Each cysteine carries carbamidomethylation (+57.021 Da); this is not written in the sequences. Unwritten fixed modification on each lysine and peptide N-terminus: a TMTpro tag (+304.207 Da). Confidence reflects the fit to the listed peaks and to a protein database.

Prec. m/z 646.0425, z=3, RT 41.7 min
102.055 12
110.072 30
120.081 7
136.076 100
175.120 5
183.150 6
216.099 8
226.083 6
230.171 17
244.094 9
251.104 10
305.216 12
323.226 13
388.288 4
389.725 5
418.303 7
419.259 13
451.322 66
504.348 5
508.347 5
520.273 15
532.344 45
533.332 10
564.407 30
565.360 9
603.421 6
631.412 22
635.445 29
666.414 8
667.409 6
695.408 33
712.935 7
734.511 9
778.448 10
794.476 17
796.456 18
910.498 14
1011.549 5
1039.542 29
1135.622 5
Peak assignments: 102.06 (E immonium), 136.08 (Y immonium), 216.10 (internal-TN), 226.08 (internal-NE-18), 244.09 (internal-NE), 305.22 (tag ion), 419.26 (b1), 451.32 (y1), 504.35 (a2), 532.34 (b2), 564.41 (y2), 635.45 (y3), 667.41 (a3), 695.41 (b3), 734.51 (y4), 778.45 (b4-18), 796.46 (b4), 910.50 (b5), 1011.55 (a6), 1039.54 (b6)
Top candidate: NLYTNEYVAIK
Est. probability: 99%
Mods: only the fixed ones
Elemental formula: C77[13C]14H144N16[15N]4O25
Mass error: +4.9 ppm
Backbone bonds with an ion: 10 of 10
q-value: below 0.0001
Order not shown by the fragments: none

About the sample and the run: The sample originates from Mus musculus. The sample: material: medial prefrontal cortex. Proteolysis was carried out with trypsin. The instrument used was Orbitrap Fusion Lumos.